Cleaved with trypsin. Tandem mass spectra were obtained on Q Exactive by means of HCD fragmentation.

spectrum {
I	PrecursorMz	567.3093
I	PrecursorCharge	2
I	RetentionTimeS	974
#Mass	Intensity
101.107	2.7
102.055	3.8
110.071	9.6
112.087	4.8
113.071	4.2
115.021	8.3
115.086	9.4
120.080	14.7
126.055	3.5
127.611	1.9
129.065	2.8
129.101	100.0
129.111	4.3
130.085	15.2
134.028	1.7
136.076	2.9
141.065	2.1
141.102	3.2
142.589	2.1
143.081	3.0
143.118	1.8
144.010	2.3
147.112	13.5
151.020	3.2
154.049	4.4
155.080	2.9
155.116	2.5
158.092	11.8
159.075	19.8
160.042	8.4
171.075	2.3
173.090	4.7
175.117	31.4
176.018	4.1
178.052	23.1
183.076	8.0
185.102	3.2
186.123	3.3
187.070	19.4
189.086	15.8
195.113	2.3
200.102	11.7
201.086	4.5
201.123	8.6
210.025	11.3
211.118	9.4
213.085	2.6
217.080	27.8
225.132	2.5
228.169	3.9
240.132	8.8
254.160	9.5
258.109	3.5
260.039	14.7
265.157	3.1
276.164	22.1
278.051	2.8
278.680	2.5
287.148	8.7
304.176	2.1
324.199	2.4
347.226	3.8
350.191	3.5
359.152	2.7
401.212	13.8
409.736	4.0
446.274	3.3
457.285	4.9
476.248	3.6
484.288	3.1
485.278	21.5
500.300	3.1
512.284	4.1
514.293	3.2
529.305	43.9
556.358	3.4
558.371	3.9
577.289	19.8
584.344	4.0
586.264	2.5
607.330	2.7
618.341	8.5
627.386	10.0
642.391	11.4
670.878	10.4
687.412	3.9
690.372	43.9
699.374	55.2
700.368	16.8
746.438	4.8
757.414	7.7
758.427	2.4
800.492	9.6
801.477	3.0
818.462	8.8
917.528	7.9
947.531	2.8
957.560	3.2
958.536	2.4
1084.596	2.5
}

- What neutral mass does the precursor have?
  The m/z less the proton mass (1.00728), all multiplied by 2, is 1132.604 Da.

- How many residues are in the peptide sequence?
  The peptide is 10 residues long.

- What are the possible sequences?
  SEVKLTAETR
Reliability: high

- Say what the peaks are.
  y1 175.117 | y2 276.164 | y5 577.289 | y6 690.372 | y7 818.462 | y7²⁺ 409.736 | y8 917.528 | b2 217.080 | y1-NH3 158.092 | a2 189.086 | Imm-K 101.107 | Imm-E 102.055 | Imm-R-NH3 112.087 | Imm-R 129.111

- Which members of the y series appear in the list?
  y1, y2, y5, y6, y7 and y8.